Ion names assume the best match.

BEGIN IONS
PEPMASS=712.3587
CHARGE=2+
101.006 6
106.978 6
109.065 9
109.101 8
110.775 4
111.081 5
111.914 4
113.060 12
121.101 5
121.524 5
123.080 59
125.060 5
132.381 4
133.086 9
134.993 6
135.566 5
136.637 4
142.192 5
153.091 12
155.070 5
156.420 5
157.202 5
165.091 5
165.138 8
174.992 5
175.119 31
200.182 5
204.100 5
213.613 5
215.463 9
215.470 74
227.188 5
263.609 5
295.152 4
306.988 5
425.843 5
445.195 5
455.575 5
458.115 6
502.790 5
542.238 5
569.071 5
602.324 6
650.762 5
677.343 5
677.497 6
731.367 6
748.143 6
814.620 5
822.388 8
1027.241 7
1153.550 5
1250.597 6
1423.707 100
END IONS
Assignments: y1 +R (175.119) | y5 (602.324) | y6 +E (731.367) | b6 (822.388) | prec (1423.707)
Candidate: NRQFFEAQIDR (prob. 0.90)
PTMs: none
Formula: C62H94N20O19
Calculated mass: 1422.7004 Da
Error: +1.7 ppm
Backbone bonds with an ion: 3 of 10
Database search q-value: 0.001
Protein match: Sll1734 protein (sll1734, P73393)
Species: Synechocystis sp.
Neutral mass: 1422.703 Da
Residues whose order the peaks leave open: N1-F5, A7-D10

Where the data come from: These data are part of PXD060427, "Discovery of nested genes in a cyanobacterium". Sample organism: Synechocystis sp. PCC 6803. Conditions of this sample: strain: PCC 6803 wild type; material: cells; genotype: wild type carrying rhamnose-inducible FLAG-tagged protein plasmid; medium: CD medium, high-density cultivation; time: 24 h after rhamnose induction; extract: anti-FLAG co-immunoprecipitation eluate. Proteolysis: trypsin. Mass spectrometer used: Q Exactive HF. Fragments with a clear isotope pattern were recalculated as singly charged ions.